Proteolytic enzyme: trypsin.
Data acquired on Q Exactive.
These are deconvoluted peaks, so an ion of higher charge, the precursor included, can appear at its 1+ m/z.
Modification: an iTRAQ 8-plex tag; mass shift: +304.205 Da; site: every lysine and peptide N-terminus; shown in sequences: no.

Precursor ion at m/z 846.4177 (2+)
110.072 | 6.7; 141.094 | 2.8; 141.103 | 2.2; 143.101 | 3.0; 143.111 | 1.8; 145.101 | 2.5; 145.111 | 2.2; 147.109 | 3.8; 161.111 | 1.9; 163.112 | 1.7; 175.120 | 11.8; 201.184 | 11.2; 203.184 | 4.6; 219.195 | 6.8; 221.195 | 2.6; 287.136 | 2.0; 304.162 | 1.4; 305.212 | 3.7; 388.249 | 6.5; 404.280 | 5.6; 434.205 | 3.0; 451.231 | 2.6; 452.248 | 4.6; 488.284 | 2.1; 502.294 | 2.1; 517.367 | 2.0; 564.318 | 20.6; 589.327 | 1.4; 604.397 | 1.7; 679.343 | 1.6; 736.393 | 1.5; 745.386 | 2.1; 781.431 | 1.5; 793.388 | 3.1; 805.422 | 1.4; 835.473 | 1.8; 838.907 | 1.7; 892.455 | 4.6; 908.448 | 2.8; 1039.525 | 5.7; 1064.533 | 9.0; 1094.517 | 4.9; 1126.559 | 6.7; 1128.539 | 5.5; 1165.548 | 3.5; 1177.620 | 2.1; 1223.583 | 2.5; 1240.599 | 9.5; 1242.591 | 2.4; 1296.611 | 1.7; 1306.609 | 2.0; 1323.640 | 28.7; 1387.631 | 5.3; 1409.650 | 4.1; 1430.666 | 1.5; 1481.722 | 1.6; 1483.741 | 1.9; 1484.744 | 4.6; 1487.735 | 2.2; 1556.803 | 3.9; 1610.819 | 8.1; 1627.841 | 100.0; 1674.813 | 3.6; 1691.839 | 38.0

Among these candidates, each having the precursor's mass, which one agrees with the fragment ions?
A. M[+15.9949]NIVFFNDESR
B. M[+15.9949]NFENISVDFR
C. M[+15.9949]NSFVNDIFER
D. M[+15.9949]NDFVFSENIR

Option C. How many b and y ions match? 5 for A, 5 for B, 12 for C and 4 for D.

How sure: confident
Peak identities:
y1: 175.120
y2-NH3: 287.136
y2: 304.162
tag ion: 305.212
y3-NH3: 434.205
y3: 451.231
b1: 452.248
b2-CH4SO: 502.294
y4: 564.318
b3-CH4SO: 589.327
y5: 679.343
b4-CH4SO: 736.393
y6: 793.388
y7: 892.455
y8: 1039.525
b7-CH4SO: 1064.533
y9: 1126.559
b7: 1128.539
b8-CH4SO: 1177.620
y10: 1240.599
precursor: 1691.839